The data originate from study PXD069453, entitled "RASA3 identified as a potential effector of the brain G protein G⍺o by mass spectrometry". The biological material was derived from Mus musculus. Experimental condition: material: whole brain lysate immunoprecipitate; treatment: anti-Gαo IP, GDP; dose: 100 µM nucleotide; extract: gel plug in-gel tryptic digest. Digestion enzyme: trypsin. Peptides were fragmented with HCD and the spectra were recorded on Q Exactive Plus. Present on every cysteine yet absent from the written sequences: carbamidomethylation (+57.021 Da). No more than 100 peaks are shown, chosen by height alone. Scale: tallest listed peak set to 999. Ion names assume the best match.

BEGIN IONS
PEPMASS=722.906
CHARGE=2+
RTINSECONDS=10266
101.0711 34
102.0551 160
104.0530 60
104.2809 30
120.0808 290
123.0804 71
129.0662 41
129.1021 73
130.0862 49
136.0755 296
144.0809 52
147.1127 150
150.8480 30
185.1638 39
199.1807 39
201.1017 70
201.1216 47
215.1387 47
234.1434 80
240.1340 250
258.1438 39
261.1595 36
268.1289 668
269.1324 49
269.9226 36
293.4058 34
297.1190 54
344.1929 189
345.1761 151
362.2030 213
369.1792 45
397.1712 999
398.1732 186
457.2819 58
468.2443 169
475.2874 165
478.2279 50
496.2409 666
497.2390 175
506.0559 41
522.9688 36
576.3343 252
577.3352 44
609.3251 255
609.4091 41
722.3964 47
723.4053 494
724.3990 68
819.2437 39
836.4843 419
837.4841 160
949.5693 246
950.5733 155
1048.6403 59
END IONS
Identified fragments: y1 at 147.1127; y2 at 234.1434; y3 at 362.2030; y4 at 475.2874; y5 at 576.3343; y7 at 836.4843; y8 at 949.5693; y9 at 1048.6403; b3 at 268.1289; b4 at 397.1712; b5 at 496.2409; b6 at 609.3251; y1-H2O at 129.1021; y1-NH3 at 130.0862; y3-H2O at 344.1929; y3-NH3 at 345.1761; b5-H2O at 478.2279; a3 at 240.1340; a4 at 369.1792; a5 at 468.2443; internal TI at 215.1387; internal LF at 261.1595; imm(Q) at 101.0711; imm(E) at 102.0551; imm(F) at 120.0808; b3 13C at 269.1324; b4 13C at 398.1732; y5 13C at 577.3352; y7 13C at 837.4841; y8 13C at 950.5733
Peptide candidates:
#1 GN[-17.0265]LEVLLFTIQSK, 70%
Precursor neutral mass: 1443.797 Da